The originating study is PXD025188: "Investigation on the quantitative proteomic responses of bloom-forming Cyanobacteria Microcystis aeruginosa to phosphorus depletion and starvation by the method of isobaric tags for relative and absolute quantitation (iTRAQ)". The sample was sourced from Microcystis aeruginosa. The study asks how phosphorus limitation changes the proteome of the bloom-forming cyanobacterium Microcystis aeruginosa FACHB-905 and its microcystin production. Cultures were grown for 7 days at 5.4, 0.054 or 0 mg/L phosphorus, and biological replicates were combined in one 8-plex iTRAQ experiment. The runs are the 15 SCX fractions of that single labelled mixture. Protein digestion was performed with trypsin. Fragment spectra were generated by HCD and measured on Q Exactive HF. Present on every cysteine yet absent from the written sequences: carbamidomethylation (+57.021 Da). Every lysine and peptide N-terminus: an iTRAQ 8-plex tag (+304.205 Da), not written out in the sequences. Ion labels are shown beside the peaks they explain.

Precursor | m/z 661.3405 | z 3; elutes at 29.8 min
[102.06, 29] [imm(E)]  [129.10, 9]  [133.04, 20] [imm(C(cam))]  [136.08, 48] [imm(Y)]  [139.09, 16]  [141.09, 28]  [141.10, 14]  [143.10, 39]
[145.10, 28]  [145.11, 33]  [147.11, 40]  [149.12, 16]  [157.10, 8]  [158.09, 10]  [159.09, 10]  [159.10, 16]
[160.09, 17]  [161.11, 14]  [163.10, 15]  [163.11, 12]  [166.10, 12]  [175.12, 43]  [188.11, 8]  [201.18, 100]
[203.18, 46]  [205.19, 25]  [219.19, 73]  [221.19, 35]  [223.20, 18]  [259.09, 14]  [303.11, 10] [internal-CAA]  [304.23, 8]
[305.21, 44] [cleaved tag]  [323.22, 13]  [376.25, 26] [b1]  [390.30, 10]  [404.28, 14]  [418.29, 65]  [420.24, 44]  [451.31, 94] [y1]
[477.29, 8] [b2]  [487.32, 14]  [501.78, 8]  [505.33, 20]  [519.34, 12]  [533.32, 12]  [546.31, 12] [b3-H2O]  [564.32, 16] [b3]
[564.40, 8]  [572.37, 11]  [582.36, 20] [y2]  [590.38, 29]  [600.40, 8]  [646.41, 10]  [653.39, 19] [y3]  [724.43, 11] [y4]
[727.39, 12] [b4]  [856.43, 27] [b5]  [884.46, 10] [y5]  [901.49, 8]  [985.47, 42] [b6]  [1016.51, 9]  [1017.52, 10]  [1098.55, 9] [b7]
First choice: ATSYEEICAAMK (99%)
Mods: only the fixed ones; Formula: C71[13C]14H140N20[15N]2O27S2; Theoretical neutral mass: 1981.0110 Da; Matched intensity: 31%; Bond coverage: 11 of 11; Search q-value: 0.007; From protein: Glyceraldehyde-3-phosphate dehydrogenase (MAE_34890, B0JMM6); Residues: 255-266; Observed mass: 1981.000 Da; Stretches of unproven order: none